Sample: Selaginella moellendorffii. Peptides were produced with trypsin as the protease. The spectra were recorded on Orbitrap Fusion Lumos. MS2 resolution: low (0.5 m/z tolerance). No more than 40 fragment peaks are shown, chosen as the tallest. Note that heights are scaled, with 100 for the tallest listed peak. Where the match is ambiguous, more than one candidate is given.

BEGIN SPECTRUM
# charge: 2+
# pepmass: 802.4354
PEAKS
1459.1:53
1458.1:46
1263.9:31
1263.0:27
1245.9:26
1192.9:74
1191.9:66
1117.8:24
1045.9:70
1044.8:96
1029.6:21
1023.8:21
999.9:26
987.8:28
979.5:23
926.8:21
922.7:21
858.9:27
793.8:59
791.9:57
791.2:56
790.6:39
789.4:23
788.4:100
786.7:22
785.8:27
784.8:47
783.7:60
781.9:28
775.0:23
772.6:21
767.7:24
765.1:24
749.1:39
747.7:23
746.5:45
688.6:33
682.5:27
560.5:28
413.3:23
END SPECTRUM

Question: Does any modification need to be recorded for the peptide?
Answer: Negative.

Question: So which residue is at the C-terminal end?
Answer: K = lysine.

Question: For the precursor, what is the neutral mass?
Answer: 1602.856 Da = 2 × (m/z − 1.00728).

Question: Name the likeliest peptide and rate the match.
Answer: DLLAFGEEQLELVK [0.99]

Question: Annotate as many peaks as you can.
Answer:
b4 413.3
b5 560.5
y12²⁺ 688.6
b7 746.5
b7 isotope 747.7
precursor-H2O²⁺ 793.8
y7 858.9
y8 987.8
y9 1044.8
y9 isotope 1045.9
y10 1191.9
b11 1245.9
y11 1263.0
b13 1458.1